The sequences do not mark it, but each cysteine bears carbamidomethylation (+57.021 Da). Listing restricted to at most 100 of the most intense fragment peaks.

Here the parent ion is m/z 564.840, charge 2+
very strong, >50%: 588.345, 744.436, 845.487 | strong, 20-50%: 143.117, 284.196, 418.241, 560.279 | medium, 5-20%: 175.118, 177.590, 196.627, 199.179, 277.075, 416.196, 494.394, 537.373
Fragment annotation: 143.117 a2, 175.118 y1, 284.196 b3, 418.241 y4, 588.345 y6, 744.436 y8, 845.487 y9
Candidates:
* GILTGVGIVSGR [probable]
Species: Caenorhabditis elegans
Measured neutral mass: 1127.665 Da
Specificity: one end was not made by the enzyme
Order not fixed by the main ion series: G1-L3, G5-V6, G7-I8, V9-G11

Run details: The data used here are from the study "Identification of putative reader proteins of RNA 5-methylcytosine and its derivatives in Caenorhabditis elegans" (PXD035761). Biological source: Caenorhabditis elegans. Recorded for this sample: material: whole worm lysate, RNA bait pulldown; time: gravid adult; medium: NGM plates with E. coli HB101. The protease used was trypsin. Instrument | Q Exactive. Note that fragments of known charge are reported as if singly charged.